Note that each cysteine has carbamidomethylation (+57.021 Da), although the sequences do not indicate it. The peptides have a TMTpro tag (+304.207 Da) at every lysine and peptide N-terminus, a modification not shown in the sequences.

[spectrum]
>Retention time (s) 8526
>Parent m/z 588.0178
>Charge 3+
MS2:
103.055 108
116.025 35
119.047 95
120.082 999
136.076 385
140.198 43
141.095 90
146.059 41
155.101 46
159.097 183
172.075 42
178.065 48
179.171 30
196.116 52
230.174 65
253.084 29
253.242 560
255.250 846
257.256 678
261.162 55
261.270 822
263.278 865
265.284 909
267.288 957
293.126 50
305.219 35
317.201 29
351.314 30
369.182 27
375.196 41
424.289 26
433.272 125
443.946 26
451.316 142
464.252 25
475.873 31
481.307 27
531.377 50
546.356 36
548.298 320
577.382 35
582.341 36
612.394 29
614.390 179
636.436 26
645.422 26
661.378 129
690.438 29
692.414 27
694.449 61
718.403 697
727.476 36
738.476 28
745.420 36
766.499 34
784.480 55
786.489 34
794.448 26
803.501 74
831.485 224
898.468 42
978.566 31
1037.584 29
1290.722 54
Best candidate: QDLGLFGLYK, near certain
PTMs: only the fixed ones | Chemical formula: C71[13C]14H134N14[15N]4O21 | Precursor error: -0.4 ppm | Matched intensity: 31% | Bond coverage: 9 of 9 | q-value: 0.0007 | Measured neutral mass: 1761.032 Da
Peak annotations:
mz,ion
120.082,immonium F
718.403,b4
136.076,immonium Y
548.298,b2
831.485,b5
614.390,y2
451.316,y1
661.378,b3
433.272,b1
784.480,y4
582.341,precursor-NH3+++
727.476,y3
978.566,b6

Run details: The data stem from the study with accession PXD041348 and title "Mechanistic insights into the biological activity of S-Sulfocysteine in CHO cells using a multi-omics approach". Source species: Cricetulus griseus. Experimental condition: run type: fraction series; strain: CHO-K1 GS; material: cells; extract: tryptic peptides, high pH reversed-phase fraction; fraction: fraction 4. The proteins had been digested by trypsin. The mass spectrometer used for acquisition was timsTOF Pro.